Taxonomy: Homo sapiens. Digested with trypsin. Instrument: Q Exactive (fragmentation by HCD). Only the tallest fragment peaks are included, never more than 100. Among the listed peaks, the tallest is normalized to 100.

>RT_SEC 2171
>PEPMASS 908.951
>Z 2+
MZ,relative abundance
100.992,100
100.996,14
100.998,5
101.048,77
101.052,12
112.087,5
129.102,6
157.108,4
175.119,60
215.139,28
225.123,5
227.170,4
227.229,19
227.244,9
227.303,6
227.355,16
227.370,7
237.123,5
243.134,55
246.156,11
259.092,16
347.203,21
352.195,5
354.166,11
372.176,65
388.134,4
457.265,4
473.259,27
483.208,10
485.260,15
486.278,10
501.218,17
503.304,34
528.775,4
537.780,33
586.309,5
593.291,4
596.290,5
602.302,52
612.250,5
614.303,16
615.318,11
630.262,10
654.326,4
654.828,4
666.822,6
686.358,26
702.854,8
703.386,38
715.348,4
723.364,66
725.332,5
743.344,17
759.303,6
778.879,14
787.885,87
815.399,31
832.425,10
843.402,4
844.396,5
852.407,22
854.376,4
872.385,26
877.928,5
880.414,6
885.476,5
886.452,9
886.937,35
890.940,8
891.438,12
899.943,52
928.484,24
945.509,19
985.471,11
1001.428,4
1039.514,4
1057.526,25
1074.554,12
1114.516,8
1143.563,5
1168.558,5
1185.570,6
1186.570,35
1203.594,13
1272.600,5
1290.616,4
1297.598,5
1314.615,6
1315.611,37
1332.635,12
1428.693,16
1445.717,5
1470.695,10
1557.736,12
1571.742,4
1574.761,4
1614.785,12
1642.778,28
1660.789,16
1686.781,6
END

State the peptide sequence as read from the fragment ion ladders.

The precursor at m/z 908.951 with charge 2+ has a neutral mass of 1815.887 Da.

From a start of water plus a proton (19.018), the y ions read from the C-terminal end:
y1 175.119: +156.101 = R
y2 246.156: +71.037 = A
y3 347.203: +101.047 = T
y4 503.304: +156.101 = R
y6 703.386: +200.082 = a gap, perhaps A + E
y7 832.425: +129.039 = E
y8 945.509: +113.084 = L/I
y9 1074.554: +129.045 = E
y10 1203.594: +129.040 = E
y11 1332.635: +129.041 = E
y12 1445.717: +113.082 = L/I
y13 1574.761: +129.044 = E
Going from the last y ion to the whole peptide (MH+): 242.13 = a gap, perhaps E + L/I, or K + N

From a start of one proton (1.007), the b ions read from the N-terminal end:
b2 243.134: +242.127 = a gap, perhaps E + L/I, or K + N
b3 372.176: +129.042 = E
b4 485.260: +113.084 = L/I
b5 614.303: +129.043 = E
b6 743.344: +129.041 = E
b7 872.385: +129.041 = E
b8 985.471: +113.086 = L/I
b9 1114.516: +129.045 = E
b? 1470.695: +356.179 = residues not identified by this step
b? 1571.742: +101.047 = T
b? 1642.778: +71.036 = A
Step from the final b ion to the whole peptide (MH+ - H2O): 156.11 = R

Putting the steps together: [242.127]ELEEELE[200.082]RTAR. This is not a full sequence. Any L could be I.

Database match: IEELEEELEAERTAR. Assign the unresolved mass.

IE accounts for the 242.127 gap (calc. 242.127).
AE accounts for the 200.082 gap (calc. 200.080).
Total: 1815.885 Da calculated, 1815.887 Da from the precursor.

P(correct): 98%
Identified fragments: 112.087 is imm. R-NH3, 157.108 is y1-H2O, 175.119 is y1, 215.139 is a2, 225.123 is b2-H2O, 243.134 is b2, 246.156 is y2, 259.092 is internal EE, 347.203 is y3, 354.166 is b3-H2O, 372.176 is b3, 388.134 is internal EEE, 457.265 is a4, 473.259 is y8 2+, 485.260 is b4, 486.278 is y4-NH3, 501.218 is internal EELE, 503.304 is y4, 528.775 is y9-H2O 2+, 537.780 is y9 2+, 586.309 is a5, 593.291 is y10-H2O 2+, 596.290 is b5-H2O, 602.302 is y10 2+, 614.303 is b5, 615.318 is y5-NH3, 666.822 is y11 2+, 686.358 is y6-NH3, 703.386 is y6, 715.348 is a6, 723.364 is y12 2+, 725.332 is b6-H2O, 743.344 is b6, 778.879 is y13-H2O 2+, 787.885 is y13 2+, 815.399 is y7-NH3, 832.425 is y7, 843.402 is y14-H2O 2+, 844.396 is a7, 852.407 is y14 2+, 854.376 is b7-H2O, 872.385 is b7, 899.943 is p-H2O 2+, 928.484 is y8-NH3, 945.509 is y8, 985.471 is b8, 1057.526 is y9-NH3, 1074.554 is y9, 1114.516 is b9, 1186.570 is y10-NH3, 1203.594 is y10, 1315.611 is y11-NH3, 1332.635 is y11, 1428.693 is y12-NH3, 1445.717 is y12, 1470.695 is b12, 1557.736 is y13-NH3, 1571.742 is b13, 1574.761 is y13, 1614.785 is a14, 1642.778 is b14, 1686.781 is y14-NH3